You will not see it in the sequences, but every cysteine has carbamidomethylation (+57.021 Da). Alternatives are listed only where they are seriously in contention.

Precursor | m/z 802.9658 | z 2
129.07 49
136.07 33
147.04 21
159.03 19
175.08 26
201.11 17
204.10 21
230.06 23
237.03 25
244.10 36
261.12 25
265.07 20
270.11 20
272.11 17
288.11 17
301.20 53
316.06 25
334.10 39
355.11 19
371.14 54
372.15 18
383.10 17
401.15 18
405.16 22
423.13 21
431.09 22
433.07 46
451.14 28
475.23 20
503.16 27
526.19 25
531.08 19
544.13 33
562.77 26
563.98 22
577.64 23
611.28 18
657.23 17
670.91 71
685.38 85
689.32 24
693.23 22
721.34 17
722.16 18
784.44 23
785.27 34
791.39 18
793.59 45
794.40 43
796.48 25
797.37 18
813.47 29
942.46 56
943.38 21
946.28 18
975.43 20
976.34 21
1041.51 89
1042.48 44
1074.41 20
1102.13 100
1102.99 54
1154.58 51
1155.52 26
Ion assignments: y10 = 1041.51 | y7 = 685.38 | y13 2+ = 670.91 | y9 = 942.46 | y11 = 1154.58 | y1-H2O = 129.07 | b4-H2O = 433.07 | p-H2O 2+ = 793.59 | y10 M+1 = 1042.48 | b3-H2O = 334.10 | y3-NH3 = 244.10 | y8 = 813.47 | b4 = 451.14 | y11 M+1 = 1155.52 | y3 = 261.12 | a2 = 237.03 | y9 M+1 = 943.38 | y2 = 204.10 | y1 = 147.04 | a4 = 423.13 | y5 = 475.23 | b2 = 265.07
Candidate: YTSVIVEKPLTIGGK (prob. 0.99)
Intensity explained: 44% | Bonds covered: 10 of 14 | Protein match: Hat-trick, isoform D (htk, Q9VWP5) | Residues: 1198-1212 | Species: Drosophila melanogaster | Stretches of unproven order: Y1-T2, S3-V4, P9-L10, T11-I12

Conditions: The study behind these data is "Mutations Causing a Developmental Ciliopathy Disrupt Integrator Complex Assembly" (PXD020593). Species in the dataset: Drosophila melanogaster and Homo sapiens. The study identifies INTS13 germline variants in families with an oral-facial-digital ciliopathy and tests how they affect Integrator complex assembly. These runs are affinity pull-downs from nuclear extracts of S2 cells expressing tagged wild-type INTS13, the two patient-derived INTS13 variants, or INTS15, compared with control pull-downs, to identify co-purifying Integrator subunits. Sample conditions: strain: S2. The protein sample was treated with trypsin for digestion. Instrument used: Orbitrap Fusion. The fragment scans are low resolution (about ±0.5 m/z).